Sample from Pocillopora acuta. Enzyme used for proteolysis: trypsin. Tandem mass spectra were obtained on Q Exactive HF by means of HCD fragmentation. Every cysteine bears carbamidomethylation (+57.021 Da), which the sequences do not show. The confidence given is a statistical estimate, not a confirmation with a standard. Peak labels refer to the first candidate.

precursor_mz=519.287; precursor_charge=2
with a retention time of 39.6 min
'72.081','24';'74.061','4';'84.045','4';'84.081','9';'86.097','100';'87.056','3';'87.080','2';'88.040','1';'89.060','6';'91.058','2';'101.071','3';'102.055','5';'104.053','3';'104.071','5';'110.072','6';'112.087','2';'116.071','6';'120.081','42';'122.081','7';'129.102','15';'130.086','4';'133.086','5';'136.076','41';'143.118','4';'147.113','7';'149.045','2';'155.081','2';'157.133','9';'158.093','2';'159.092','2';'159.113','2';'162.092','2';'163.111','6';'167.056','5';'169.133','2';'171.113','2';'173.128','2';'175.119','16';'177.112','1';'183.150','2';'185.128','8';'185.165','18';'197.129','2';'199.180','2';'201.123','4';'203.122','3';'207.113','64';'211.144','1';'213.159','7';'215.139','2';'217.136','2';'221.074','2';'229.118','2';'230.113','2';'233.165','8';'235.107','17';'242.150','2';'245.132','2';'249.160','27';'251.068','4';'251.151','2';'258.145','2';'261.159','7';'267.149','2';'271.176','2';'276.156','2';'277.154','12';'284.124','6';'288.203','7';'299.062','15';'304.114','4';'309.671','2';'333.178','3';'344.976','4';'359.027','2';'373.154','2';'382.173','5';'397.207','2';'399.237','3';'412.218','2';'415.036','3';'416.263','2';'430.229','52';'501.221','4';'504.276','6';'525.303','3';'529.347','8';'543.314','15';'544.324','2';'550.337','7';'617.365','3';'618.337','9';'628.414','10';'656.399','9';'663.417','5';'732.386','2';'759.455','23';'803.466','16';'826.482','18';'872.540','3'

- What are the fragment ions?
  84.05 immonium E-H2O; 84.08 immonium K-NH3; 86.10 immonium L/I; 102.06 immonium E; 120.08 immonium F; 129.10 y1-H2O; 130.09 y1-NH3; 147.11 y1; 155.08 int(PG); 183.15 int(LP-CO); 207.11 a2; 211.14 int(LP); 233.17 int(FL-CO); 235.11 b2; 258.15 y2-H2O; 261.16 int(FL); 276.16 y2; 284.12 int(PGE); 333.18 y3; 382.17 b3; 397.21 int(LPGE); 412.22 y4-H2O; 430.23 y4; 525.30 y5-H2O; 543.31 y5; 656.40 y6; 803.47 y7

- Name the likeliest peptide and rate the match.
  {"SFFLLPGEK": "high, 99%"}

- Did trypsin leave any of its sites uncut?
  Zero.